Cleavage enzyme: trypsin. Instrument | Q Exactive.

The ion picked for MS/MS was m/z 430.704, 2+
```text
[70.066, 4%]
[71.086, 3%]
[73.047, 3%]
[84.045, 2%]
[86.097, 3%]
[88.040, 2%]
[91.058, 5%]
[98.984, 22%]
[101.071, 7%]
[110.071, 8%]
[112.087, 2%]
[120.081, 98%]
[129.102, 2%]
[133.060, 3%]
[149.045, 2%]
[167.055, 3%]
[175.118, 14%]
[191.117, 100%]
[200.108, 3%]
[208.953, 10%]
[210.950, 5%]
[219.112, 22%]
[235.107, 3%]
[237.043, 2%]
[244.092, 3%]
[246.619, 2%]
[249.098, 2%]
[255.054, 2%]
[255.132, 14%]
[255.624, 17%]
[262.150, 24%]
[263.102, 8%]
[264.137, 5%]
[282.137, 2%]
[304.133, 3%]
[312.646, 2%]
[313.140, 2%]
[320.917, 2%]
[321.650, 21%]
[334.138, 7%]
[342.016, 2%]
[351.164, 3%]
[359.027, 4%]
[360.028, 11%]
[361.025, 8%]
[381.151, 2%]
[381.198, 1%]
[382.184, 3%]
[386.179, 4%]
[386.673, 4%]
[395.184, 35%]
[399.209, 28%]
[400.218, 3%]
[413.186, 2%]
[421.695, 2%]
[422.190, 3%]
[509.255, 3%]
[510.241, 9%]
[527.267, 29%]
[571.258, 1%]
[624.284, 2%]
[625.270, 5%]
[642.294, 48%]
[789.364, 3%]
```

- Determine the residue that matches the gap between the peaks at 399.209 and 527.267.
  gap=128.058; residue=glutamine (Q); residue mass=128.059

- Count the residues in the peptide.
  Length: 7 residues.

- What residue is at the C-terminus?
  Arginine, symbol R.

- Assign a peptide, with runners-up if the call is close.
  AFDQHSR
Probability correct: 0.99
Lower-ranked matches: none found

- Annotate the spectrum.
  y1	175.118
y2	262.150
y3	399.209
y4	527.267
y4++	264.137
y5	642.294
y5++	321.650
y6	789.364
y6++	395.184
b2	219.112
b3	334.138
y3-H2O	381.198
y3-NH3	382.184
y4-H2O	509.255
y4-NH3	510.241
y4-H2O++	255.132
y4-NH3++	255.624
y5-H2O	624.284
y5-NH3	625.270
y5-H2O++	312.646
y5-NH3++	313.140
y6-H2O++	386.179
y6-NH3++	386.673
a2	191.117
parent-H2O++	421.695
parent-NH3++	422.190
int(FD-CO)	235.107
int(DQ)	244.092
int(FD)	263.102
int(DQH)	381.151
imm Q-NH3	84.045
imm D	88.040
imm Q	101.071
imm H	110.071
imm R-NH3	112.087
imm F	120.081

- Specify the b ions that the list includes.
  b2 and b3.

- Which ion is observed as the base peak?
  m/z 191.117 represents a2, namely the first 2 residues (AF), charge 1+, minus CO.

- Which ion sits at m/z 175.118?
  It is y1 at m/z 175.118: the last residue (R), charge 1+.